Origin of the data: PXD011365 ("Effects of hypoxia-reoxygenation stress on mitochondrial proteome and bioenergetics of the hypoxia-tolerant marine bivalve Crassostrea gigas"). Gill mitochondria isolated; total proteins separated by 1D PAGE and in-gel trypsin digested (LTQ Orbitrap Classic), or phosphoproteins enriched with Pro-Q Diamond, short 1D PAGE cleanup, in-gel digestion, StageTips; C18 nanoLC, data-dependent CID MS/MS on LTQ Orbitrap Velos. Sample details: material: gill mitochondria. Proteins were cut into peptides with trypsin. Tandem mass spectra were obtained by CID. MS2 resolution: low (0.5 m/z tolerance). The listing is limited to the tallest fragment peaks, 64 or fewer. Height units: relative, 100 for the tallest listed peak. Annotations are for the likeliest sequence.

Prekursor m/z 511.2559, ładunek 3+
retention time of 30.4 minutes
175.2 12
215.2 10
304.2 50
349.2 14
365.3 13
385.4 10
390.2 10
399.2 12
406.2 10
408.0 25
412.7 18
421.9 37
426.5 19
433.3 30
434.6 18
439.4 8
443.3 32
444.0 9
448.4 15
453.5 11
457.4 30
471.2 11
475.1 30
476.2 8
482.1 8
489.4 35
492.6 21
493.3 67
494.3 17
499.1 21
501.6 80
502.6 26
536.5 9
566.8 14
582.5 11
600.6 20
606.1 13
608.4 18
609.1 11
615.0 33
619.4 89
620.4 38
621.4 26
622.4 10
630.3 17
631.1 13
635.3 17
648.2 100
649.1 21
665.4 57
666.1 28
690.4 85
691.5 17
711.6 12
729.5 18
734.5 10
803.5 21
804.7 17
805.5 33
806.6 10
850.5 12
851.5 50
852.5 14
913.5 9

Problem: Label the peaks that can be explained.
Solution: y1 175.2 | y2 304.2 | y3 433.3 | y4 619.4 | y5 690.4 | y6 803.5 | b6 729.5 | b6^2 365.3 | b7^2 421.9 | b8 913.5 | b8^2 457.4 | b10^2 615.0 | b8-18^2 448.4 | y4 iso1 620.4 | y5 iso1 691.5

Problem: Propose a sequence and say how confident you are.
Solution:
#1 RGKEEELAWEER | 0.99

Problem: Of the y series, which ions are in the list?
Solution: y1, y2, y3, y4, y5 and y6.

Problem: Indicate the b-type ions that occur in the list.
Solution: b6, b7, b8 and b10.

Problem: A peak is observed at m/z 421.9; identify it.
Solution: The signal at m/z 421.9 corresponds to b7^2, namely the first 7 residues (RGKEEEL), charge 2+.

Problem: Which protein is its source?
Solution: MICOS complex subunit MIC60 (A0A8W8IMY3), residues 512 to 523; the same sequence is also encoded elsewhere (other genes: 5).